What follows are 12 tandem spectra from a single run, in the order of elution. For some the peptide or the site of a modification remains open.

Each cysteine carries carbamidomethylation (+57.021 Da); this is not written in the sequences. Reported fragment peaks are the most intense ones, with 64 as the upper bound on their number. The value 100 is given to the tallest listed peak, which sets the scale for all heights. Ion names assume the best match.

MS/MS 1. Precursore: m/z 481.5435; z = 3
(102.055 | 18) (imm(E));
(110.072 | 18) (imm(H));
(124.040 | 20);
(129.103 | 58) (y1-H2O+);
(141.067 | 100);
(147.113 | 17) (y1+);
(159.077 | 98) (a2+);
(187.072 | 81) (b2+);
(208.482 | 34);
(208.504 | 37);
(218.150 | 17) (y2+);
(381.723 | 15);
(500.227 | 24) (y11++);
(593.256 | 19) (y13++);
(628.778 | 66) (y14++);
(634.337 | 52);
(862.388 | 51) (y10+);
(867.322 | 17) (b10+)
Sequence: GEAGEHGDGGADTAAK [probable]
Precursor neutral mass: 1441.609 Da

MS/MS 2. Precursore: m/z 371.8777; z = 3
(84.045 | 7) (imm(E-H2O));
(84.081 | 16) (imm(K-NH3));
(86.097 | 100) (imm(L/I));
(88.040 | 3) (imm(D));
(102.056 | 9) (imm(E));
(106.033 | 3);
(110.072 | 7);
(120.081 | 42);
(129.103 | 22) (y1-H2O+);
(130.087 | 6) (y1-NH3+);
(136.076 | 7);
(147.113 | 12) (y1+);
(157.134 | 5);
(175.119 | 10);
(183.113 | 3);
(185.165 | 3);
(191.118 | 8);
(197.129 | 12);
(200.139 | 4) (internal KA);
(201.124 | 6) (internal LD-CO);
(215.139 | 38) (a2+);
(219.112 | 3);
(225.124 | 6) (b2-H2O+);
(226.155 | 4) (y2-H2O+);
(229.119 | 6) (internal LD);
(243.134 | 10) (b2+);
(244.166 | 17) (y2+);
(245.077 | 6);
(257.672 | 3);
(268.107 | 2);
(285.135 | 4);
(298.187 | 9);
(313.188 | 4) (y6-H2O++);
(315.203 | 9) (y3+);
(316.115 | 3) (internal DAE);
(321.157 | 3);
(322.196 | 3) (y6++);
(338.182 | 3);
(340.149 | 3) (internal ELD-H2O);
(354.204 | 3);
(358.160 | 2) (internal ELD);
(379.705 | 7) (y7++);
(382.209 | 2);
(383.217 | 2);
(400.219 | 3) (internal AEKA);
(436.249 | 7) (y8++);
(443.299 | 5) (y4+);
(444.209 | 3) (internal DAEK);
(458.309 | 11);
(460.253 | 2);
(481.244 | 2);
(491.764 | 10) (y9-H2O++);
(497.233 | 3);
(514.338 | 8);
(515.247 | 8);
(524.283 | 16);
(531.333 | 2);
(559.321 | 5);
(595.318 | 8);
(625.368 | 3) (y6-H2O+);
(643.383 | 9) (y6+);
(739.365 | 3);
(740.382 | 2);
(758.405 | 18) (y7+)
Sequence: LELDAEKAPK [probable]
Precursor neutral mass: 1112.611 Da

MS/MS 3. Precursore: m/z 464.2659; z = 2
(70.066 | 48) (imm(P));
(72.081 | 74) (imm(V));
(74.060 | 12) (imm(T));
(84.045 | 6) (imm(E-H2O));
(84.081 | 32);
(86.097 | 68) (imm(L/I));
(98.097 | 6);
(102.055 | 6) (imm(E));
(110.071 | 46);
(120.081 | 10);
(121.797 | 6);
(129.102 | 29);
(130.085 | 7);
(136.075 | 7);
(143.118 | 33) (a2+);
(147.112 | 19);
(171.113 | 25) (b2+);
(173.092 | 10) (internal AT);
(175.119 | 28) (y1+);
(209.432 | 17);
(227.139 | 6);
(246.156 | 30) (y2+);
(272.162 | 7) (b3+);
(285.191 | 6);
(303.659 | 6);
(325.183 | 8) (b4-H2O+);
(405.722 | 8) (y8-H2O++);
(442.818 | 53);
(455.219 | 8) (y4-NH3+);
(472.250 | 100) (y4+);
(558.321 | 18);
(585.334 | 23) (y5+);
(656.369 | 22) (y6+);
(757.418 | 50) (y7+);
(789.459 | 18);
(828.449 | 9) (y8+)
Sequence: VATALPEAR [secure]
Precursor neutral mass: 926.517 Da

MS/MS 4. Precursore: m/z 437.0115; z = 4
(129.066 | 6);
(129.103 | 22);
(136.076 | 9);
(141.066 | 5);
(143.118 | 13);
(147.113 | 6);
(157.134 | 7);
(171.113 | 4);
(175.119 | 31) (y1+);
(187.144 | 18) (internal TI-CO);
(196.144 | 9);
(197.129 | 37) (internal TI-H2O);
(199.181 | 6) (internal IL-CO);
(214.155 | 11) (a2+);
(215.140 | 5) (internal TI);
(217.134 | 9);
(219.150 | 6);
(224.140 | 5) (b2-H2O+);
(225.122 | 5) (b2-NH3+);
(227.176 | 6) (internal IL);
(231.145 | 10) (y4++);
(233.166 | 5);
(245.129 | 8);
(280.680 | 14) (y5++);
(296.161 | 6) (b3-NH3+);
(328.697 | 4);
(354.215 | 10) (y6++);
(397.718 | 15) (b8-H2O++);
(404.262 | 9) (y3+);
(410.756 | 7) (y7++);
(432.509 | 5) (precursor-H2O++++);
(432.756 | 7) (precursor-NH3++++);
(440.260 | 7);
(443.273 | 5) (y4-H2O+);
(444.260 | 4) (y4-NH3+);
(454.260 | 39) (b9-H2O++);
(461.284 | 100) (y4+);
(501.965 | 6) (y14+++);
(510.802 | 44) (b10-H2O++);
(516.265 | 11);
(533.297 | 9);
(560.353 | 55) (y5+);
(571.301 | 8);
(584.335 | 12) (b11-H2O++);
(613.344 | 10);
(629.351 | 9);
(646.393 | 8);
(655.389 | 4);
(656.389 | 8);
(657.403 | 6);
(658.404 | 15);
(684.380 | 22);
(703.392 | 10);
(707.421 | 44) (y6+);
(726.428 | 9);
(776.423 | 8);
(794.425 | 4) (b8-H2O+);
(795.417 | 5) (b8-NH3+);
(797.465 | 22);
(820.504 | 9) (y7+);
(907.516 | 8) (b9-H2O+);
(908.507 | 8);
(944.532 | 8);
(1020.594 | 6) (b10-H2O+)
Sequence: QLAANRGTILFVGTKR [probable]
Precursor neutral mass: 1744.017 Da

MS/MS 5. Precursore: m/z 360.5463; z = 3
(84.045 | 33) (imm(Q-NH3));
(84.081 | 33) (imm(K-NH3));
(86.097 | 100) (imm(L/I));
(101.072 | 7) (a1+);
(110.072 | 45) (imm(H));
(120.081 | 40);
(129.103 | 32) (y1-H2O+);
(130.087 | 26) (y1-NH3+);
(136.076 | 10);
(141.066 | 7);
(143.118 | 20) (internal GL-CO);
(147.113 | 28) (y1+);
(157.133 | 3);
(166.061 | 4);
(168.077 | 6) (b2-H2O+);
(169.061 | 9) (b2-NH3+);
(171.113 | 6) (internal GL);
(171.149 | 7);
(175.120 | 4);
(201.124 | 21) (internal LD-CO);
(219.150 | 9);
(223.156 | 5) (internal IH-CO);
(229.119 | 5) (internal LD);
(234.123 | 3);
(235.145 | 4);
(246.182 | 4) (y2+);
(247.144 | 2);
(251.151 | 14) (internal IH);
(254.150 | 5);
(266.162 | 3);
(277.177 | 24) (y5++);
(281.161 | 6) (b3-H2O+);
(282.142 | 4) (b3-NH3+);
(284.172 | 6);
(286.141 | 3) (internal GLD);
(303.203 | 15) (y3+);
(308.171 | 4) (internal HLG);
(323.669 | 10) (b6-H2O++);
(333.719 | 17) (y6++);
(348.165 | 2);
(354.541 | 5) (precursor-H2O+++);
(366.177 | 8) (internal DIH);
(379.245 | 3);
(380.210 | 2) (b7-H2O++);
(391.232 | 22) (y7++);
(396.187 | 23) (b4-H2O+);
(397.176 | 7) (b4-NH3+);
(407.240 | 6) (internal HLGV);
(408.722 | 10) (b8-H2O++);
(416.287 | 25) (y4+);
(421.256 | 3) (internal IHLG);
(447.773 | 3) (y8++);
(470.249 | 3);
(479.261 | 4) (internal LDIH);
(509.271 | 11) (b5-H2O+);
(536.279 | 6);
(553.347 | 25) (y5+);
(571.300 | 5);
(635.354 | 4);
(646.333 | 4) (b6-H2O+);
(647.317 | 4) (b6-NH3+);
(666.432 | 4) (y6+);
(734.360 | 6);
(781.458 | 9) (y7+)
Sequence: QGLDIHLGVK [secure]
Precursor neutral mass: 1078.617 Da

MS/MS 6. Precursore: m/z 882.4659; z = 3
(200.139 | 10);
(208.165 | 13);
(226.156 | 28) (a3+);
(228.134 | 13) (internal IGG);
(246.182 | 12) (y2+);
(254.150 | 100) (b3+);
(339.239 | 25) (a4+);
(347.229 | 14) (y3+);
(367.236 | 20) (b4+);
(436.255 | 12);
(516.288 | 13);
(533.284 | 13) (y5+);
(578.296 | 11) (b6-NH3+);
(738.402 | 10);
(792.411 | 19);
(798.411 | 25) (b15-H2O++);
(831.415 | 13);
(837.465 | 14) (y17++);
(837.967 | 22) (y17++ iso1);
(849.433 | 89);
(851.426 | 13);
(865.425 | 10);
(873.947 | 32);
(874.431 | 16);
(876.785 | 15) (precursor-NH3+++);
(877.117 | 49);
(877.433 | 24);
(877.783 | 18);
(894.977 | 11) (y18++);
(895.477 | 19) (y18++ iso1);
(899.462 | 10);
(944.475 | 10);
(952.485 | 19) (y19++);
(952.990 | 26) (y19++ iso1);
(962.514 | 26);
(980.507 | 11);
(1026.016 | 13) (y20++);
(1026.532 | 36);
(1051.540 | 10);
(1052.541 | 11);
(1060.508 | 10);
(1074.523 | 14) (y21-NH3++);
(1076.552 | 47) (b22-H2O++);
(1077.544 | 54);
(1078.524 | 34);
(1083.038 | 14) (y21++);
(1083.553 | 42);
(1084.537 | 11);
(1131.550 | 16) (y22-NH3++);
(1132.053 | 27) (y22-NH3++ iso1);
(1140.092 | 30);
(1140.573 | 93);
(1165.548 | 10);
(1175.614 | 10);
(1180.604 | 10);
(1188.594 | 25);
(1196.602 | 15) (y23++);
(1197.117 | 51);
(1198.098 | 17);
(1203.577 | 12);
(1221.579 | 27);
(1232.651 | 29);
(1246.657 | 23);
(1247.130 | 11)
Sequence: GPVLNNFDDTKNKGINIGGASGETVK [probable]
Precursor neutral mass: 2644.376 Da

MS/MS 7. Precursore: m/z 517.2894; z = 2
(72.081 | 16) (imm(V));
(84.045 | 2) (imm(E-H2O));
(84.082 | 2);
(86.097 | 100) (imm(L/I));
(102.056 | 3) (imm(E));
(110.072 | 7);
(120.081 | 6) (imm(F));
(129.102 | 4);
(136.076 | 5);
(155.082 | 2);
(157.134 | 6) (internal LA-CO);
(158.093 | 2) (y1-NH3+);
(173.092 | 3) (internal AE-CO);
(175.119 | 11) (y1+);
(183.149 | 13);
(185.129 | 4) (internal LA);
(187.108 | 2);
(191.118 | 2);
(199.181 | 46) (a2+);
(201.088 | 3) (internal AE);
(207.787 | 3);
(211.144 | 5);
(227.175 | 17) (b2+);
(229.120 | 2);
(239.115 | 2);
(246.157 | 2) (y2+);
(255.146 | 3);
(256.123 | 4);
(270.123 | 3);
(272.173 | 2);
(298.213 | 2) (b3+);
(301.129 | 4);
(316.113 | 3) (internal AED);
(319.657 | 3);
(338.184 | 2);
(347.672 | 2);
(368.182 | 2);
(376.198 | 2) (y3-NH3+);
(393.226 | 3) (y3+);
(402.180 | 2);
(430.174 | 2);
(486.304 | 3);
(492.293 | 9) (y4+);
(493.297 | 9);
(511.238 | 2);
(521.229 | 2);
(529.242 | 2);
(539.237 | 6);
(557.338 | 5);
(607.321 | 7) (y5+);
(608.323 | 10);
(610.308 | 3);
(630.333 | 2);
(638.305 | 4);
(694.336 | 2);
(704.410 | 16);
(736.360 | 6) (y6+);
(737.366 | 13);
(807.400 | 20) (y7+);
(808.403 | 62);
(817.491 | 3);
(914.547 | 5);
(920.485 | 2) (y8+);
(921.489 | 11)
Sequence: LLAEDVFAR [secure]
Precursor neutral mass: 1032.564 Da

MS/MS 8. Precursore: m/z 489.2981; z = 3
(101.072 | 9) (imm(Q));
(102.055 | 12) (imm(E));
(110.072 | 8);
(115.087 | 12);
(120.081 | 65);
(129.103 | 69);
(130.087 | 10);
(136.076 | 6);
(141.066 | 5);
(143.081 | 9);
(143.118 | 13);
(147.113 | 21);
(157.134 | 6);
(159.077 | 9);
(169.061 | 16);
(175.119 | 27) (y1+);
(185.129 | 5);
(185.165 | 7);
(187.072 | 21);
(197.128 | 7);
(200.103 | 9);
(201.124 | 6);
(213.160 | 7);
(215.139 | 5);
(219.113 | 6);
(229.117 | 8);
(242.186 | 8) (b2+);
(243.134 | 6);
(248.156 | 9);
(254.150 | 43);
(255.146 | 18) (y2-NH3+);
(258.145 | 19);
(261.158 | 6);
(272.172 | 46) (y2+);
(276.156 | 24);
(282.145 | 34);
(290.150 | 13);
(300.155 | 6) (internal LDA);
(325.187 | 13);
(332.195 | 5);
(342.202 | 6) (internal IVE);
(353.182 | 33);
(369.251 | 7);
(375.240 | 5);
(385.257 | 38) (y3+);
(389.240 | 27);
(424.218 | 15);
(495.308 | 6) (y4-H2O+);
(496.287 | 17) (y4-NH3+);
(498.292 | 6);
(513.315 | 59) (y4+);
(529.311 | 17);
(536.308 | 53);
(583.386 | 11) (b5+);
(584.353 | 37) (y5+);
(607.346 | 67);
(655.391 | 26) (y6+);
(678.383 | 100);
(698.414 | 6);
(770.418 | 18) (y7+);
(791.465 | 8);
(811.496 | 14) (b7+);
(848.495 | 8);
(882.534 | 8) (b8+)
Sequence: IKIVELDAAQLPR [outside chance]; LKIVELDAAQIPR [outside chance]; IKLVELDAAQLPR [outside chance]
Precursor neutral mass: 1464.872 Da

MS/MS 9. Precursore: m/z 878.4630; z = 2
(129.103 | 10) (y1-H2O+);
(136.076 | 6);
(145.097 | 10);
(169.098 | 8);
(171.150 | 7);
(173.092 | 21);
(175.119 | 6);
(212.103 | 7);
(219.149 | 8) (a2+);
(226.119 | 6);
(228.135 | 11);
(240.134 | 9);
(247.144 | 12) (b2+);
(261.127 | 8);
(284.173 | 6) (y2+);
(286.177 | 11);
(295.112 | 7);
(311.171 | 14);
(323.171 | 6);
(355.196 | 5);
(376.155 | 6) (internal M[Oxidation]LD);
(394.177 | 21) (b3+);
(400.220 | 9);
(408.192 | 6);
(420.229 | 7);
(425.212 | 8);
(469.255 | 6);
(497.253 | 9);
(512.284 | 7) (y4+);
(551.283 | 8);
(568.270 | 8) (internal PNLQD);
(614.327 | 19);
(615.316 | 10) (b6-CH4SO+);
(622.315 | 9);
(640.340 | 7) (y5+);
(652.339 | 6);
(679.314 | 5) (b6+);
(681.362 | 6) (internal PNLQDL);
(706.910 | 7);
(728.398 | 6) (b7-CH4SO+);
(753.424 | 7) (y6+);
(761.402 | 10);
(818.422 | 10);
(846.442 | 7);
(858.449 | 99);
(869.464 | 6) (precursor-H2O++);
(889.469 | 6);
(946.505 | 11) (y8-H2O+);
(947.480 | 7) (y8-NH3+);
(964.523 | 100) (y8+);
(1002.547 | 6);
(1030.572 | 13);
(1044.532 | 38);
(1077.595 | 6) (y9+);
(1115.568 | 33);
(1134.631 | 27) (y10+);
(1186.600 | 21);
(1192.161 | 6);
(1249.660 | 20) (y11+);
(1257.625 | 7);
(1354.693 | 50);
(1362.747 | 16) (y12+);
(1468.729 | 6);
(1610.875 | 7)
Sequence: VFM[Oxidation]LDGLPNLQDLHK [secure]
Precursor neutral mass: 1754.911 Da
Another precursor seems to contribute: TALNPAAAWPFPTGSRP [z=2] - b2+ 173.09, b3+ 286.18, b4+ 400.22, y6+ 614.33, y8+ 858.45, y9+ 1044.53, y10+ 1115.57, y11+ 1186.60, y13+ 1354.69, y14+ 1468.73

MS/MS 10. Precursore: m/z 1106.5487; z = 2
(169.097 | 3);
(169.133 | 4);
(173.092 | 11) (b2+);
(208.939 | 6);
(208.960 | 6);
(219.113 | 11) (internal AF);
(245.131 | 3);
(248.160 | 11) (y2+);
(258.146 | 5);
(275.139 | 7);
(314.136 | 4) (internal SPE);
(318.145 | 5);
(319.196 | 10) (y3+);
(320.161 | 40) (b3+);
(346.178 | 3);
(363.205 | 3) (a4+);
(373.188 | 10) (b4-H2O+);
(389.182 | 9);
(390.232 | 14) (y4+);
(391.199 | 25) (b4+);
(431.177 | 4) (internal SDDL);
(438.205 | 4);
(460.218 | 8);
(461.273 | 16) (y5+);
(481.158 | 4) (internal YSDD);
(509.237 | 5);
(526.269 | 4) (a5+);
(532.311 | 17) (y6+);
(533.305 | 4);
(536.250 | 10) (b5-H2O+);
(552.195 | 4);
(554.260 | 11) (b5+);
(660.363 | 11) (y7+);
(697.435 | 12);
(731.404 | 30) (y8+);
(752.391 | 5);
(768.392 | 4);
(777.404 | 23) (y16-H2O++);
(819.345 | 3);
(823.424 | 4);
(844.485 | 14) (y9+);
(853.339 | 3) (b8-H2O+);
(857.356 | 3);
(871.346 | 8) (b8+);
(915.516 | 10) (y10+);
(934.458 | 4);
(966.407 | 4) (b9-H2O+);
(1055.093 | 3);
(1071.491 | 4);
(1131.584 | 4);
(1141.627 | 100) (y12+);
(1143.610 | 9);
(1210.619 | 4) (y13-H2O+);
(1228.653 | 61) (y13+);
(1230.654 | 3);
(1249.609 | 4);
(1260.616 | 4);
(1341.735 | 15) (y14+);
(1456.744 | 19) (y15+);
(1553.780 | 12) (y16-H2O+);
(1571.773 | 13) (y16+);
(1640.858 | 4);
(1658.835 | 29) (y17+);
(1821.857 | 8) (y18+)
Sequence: TAFAYSDDLSPEAIAQAAAATK [secure]
Precursor neutral mass: 2211.083 Da

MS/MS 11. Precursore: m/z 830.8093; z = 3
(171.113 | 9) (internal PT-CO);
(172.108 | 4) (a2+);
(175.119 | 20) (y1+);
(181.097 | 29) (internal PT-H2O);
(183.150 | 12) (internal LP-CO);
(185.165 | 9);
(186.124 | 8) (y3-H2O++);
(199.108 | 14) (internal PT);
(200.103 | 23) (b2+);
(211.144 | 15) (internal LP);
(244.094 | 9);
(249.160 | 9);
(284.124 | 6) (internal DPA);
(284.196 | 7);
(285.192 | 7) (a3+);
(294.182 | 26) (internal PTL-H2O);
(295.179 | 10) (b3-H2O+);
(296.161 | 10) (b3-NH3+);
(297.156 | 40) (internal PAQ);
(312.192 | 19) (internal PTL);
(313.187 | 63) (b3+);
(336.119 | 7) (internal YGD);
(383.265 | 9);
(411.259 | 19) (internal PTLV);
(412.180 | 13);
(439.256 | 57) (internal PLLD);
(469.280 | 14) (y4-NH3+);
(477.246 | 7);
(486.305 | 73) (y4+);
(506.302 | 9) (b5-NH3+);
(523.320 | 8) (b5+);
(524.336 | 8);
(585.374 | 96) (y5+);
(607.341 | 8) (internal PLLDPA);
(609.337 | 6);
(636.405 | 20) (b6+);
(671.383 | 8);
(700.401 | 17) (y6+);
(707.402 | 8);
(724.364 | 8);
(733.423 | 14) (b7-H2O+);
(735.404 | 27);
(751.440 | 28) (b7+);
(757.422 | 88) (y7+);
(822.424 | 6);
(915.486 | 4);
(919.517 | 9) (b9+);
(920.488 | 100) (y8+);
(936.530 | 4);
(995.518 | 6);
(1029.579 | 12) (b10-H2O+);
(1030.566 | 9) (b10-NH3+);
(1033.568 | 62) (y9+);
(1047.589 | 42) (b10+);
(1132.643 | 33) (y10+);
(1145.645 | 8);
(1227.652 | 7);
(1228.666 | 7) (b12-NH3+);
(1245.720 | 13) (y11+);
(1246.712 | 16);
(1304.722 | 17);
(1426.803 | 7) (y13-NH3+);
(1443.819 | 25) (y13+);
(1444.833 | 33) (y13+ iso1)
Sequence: QALPLLDPAQPTLVLYGDVPLTR [secure]
Precursor neutral mass: 2489.406 Da

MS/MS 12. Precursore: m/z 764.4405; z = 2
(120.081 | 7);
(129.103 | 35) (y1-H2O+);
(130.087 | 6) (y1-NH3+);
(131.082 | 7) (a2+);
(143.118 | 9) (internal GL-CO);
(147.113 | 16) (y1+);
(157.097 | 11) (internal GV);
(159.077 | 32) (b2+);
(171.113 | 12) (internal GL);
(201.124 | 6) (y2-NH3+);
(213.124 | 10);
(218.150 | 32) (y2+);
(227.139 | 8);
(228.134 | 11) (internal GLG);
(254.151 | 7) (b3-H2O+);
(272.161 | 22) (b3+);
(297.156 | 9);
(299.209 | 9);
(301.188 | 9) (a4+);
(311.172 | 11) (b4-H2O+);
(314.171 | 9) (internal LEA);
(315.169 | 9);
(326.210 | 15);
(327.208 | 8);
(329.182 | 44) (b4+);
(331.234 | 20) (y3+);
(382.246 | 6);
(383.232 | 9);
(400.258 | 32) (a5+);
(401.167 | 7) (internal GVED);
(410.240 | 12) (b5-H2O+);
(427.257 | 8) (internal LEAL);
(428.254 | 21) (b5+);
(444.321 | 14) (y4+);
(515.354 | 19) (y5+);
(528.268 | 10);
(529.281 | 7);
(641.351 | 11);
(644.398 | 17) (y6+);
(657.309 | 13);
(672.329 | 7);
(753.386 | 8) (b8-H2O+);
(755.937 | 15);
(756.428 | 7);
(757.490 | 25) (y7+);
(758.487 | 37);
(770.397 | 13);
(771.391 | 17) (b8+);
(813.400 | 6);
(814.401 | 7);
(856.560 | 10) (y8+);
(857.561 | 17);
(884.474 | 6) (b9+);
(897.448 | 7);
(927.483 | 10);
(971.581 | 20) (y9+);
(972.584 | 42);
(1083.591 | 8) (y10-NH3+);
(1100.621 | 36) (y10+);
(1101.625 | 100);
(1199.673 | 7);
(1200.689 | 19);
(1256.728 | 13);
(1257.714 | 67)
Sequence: TGLGVEDVLEALIAK [secure]
Precursor neutral mass: 1526.866 Da

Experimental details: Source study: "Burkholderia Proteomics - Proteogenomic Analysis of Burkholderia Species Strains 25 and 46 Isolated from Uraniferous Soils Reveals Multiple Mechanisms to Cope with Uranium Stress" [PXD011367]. The origin of the sample is Burkholderia sp. H5.7(2011). The sample: strain: SRS-46; genome: SAMN08567954; material: cells; treatment: untreated (no uranium); dose: 0 µM uranium; time: 1 day; medium: 4 M medium with 0.04% yeast extract. The proteins were cleaved with trypsin. The instrument in this experiment was Q Exactive.